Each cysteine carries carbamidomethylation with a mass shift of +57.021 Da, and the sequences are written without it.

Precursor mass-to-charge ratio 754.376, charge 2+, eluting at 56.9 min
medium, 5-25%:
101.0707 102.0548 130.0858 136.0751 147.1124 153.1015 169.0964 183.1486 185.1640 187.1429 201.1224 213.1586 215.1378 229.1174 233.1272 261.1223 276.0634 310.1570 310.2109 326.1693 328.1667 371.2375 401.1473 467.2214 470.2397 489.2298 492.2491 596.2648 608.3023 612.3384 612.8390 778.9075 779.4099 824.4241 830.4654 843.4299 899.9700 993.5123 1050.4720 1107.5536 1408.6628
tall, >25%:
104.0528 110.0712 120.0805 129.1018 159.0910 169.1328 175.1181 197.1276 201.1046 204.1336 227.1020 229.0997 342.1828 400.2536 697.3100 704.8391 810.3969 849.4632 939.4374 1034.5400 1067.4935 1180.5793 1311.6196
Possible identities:
- VPMLQEITEYER (confident)
Chemical formula: C66H106N16O22S
Matched intensity: 54%
Bonds covered: 10 of 11
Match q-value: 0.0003
From protein: cAMP-dependent protein kinase type II regulatory subunit (LOC116305393, A0A6P8IVX7)
Precursor neutral mass: 1506.737 Da
Order not fixed by the main ion series: Y10-E11
What each peak is:
- y8, 1067.4935
- y9, 1180.5793
- y11^2, 704.8391
- y10, 1311.6196
- y7, 939.4374
- b2, 197.1276
- internal PM, 229.0997
- a2, 169.1328
- y5, 697.3100
- y6, 810.3969
- internal PML, 342.1828
- internal PM-CO, 201.1046
- y1, 175.1181
- Imm-M, 104.0528
- internal IT, 215.1378
- Imm-Y, 136.0751
- y3, 467.2214
- y8-NH3, 1050.4720
- b3, 328.1667
- y11, 1408.6628
- Imm-Q, 101.0707
- internal IT-CO, 187.1429
- Imm-E, 102.0548
- internal PMLQ, 470.2397
- y4, 596.2648
- b3-H2O, 310.1570

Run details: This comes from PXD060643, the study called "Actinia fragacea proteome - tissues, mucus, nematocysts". The sample under study is from Actinia fragacea. Sample conditions: extract: SDT buffer protein extract, trypsin digest. Cleaved with trypsin. Acquisition instrument: Q Exactive HF.